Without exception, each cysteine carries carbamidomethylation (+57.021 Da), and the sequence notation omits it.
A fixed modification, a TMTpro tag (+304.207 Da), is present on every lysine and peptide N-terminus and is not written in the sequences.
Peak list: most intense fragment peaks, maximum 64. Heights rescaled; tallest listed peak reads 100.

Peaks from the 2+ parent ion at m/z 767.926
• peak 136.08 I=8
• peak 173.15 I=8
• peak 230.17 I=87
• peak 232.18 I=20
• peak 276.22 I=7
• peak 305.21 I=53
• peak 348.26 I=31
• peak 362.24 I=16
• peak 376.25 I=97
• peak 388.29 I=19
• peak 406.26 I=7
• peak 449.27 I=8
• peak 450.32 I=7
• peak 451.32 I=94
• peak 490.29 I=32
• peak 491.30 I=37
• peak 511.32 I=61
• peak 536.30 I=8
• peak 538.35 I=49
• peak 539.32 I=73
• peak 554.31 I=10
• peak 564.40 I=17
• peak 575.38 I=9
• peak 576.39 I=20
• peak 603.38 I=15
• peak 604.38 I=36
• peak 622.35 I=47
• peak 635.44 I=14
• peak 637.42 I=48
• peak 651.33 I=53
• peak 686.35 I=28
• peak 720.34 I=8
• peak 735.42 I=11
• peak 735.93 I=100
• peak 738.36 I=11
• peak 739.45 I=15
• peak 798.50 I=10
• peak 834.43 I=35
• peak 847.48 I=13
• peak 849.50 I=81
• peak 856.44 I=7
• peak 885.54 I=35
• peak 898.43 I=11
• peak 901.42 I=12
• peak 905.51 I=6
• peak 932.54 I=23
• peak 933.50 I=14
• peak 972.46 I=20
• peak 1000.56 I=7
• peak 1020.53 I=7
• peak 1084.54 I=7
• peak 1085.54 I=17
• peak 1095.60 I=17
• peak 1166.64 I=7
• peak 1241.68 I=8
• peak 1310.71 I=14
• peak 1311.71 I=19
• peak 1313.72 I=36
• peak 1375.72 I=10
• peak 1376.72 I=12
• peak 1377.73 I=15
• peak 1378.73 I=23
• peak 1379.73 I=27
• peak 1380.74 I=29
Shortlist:
* AYM[+15.9949]PDVSK (near certain, 99%)
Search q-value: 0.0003; Residues whose order the peaks leave open: P4-D5
Fragment annotation:
• peak 136.08 I=8 Y immonium
• peak 173.15 I=8 ?
• peak 230.17 I=87 ?
• peak 232.18 I=20 ?
• peak 276.22 I=7 ?
• peak 305.21 I=53 cleaved tag
• peak 348.26 I=31 a1
• peak 362.24 I=16 ?
• peak 376.25 I=97 b1
• peak 388.29 I=19 ?
• peak 406.26 I=7 ?
• peak 449.27 I=8 ?
• peak 450.32 I=7 ?
• peak 451.32 I=94 y1
• peak 490.29 I=32 ?
• peak 491.30 I=37 ?
• peak 511.32 I=61 a2
• peak 536.30 I=8 ?
• peak 538.35 I=49 y2
• peak 539.32 I=73 b2
• peak 554.31 I=10 ?
• peak 564.40 I=17 ?
• peak 575.38 I=9 ?
• peak 576.39 I=20 ?
• peak 603.38 I=15 ?
• peak 604.38 I=36 ?
• peak 622.35 I=47 b3-CH4SO
• peak 635.44 I=14 ?
• peak 637.42 I=48 y3
• peak 651.33 I=53 ?
• peak 686.35 I=28 b3
• peak 720.34 I=8 ?
• peak 735.42 I=11 y4-NH3
• peak 735.93 I=100 prec-CH4SO²⁺
• peak 738.36 I=11 ?
• peak 739.45 I=15 ?
• peak 798.50 I=10 ?
• peak 834.43 I=35 b5-CH4SO
• peak 847.48 I=13 ?
• peak 849.50 I=81 y5
• peak 856.44 I=7 ?
• peak 885.54 I=35 ?
• peak 898.43 I=11 b5
• peak 901.42 I=12 ?
• peak 905.51 I=6 ?
• peak 932.54 I=23 y6-CH4SO
• peak 933.50 I=14 b6-CH4SO
• peak 972.46 I=20 ?
• peak 1000.56 I=7 ?
• peak 1020.53 I=7 b7-CH4SO
• peak 1084.54 I=7 ?
• peak 1085.54 I=17 ?
• peak 1095.60 I=17 y7-CH4SO
• peak 1166.64 I=7 ?
• peak 1241.68 I=8 ?
• peak 1310.71 I=14 ?
• peak 1311.71 I=19 ?
• peak 1313.72 I=36 ?
• peak 1375.72 I=10 ?
• peak 1376.72 I=12 ?
• peak 1377.73 I=15 ?
• peak 1378.73 I=23 ?
• peak 1379.73 I=27 ?
• peak 1380.74 I=29 ?

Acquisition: Origin (species): Arabidopsis thaliana. Conditions of this sample: material: seedlings; medium: MS solid medium. The peptides come from proteins digested with trypsin. Acquisition details: instrument Q Exactive HF, fragmentation HCD.